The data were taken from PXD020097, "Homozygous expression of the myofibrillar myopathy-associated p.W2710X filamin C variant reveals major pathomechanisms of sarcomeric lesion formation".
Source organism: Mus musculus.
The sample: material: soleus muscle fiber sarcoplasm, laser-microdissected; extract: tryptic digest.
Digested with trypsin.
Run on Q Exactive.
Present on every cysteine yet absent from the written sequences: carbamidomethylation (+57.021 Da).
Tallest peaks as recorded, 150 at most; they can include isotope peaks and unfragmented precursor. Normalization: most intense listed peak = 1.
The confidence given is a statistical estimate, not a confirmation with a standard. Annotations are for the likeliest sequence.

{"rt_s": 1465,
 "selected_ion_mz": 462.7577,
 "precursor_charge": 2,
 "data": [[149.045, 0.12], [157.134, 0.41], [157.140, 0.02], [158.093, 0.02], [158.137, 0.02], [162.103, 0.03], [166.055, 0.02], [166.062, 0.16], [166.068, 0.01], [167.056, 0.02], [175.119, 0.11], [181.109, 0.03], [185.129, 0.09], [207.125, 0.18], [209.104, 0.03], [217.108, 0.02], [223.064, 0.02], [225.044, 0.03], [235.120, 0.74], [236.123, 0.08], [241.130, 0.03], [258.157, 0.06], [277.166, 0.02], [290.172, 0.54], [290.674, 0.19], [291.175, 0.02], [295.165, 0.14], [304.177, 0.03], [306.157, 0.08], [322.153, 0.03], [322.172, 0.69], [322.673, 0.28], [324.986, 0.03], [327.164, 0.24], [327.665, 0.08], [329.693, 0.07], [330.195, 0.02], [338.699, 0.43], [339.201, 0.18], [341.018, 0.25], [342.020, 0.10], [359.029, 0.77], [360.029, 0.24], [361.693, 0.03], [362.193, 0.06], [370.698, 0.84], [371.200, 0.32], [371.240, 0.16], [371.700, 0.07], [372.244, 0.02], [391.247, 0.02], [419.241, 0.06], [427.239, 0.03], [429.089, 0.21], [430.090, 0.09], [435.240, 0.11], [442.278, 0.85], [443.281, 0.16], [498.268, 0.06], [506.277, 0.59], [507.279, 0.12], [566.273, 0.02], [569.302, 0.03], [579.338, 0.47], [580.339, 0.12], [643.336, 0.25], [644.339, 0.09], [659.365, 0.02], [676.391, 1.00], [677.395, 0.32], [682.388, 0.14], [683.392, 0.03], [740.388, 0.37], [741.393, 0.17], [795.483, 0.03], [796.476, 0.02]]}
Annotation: y1 175.119; y2 322.153; y3 435.240; y4 506.277; y5 643.336; y5^2+ 322.172; y6 740.388; y6^2+ 370.698; y7^2+ 427.239; b2 185.129; b4 419.241; y1-NH3 158.093; y2-CH4SO 258.157; y3-CH4SO 371.240; y4-CH4SO 442.278; y5-CH4SO 579.338; y5-CH4SO^2+ 290.172; y6-CH4SO 676.391; y6-CH4SO^2+ 338.699; a2 157.134; a4 391.247; internal PHA 306.157; internal PHAIM[+15.9949] 566.273; a2 isotope 158.137; y5-CH4SO^2+ isotope 290.674; y5-CH4SO^2+ 2nd isotope 291.175; y5^2+ isotope 322.673; y6-CH4SO^2+ isotope 339.201; y6^2+ isotope 371.200; y6^2+ 2nd isotope 371.700; y3-CH4SO isotope 372.244; y4-CH4SO isotope 443.281; y4 isotope 507.279; y5-CH4SO isotope 580.339; y5 isotope 644.339; y6-CH4SO isotope 677.395; y6 isotope 741.393
Call: ALPHAIM[+15.9949]R (0.98)
PTMs: oxidation on M7
Theoretical neutral mass: 923.5011 Da
Mass error: -0.3 ppm
Cleavages seen: 7 of 7
Neutral mass: 923.501 Da
Peptide ends: one end was not made by the enzyme
Stretches of unproven order: none